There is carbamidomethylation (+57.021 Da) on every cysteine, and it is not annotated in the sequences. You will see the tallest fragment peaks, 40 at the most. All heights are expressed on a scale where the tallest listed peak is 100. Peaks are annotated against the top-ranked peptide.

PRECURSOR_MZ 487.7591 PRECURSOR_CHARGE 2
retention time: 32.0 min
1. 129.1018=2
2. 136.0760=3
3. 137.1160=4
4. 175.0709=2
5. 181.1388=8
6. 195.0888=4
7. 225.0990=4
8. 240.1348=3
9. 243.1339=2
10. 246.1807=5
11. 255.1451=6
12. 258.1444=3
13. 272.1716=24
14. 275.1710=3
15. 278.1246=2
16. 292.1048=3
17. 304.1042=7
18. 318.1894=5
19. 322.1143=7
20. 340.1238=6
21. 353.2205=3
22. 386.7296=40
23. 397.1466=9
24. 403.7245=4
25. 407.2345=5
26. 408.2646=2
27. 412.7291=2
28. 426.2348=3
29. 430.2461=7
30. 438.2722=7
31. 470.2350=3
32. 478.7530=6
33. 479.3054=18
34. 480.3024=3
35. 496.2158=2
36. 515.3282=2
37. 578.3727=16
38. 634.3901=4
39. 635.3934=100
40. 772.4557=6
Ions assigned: y1 (181.1388), y3 (408.2646), y4 (479.3054), y5 (578.3727), y6 (635.3934), y7 (772.4557), y7++ (386.7296), y8++ (430.2461), b3 (340.1238), b4 (397.1466), b5 (496.2158), b3-H2O (322.1143), a2 (175.0709), precursor-H2O++ (478.7530), HG internal (195.0888), SH internal (225.0990)
Likeliest peptide: DSHGVAQVR[+6.0201]
Estimated confidence: confident
Modified residues: a heavy SILAC label on R9; Formula: C33[13C]6H65N15O14; Calculated mass: 973.5037 Da; Explained intensity: 68%; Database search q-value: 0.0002; Taxon: Homo sapiens; Measured neutral mass: 973.504 Da; Order taken from the database: Q7-V8

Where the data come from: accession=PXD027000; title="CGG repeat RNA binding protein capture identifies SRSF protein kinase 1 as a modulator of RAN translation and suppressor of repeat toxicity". Organism: Homo sapiens. The study captures proteins bound to CGG repeat RNA inside cells to find regulators of repeat-associated non-AUG (RAN) translation in FXTAS. HEK293T cells were SILAC-labelled, with light cells expressing a PP7-tagged AUG-nLuc control RNA, medium cells a CGG100 repeat RNA and heavy cells a GGGGCC70 repeat RNA. Tagged RNAs were pulled down via FLAG-tagged PP7 coat protein under basal conditions or after thapsigargin-induced stress, in two independent experiments. The sample: strain: HEK293T; material: cells; extract: FLAG pull-down of PP7-tagged RNA. Digestion of the proteins employed trypsin. Acquired on Orbitrap Fusion with HCD.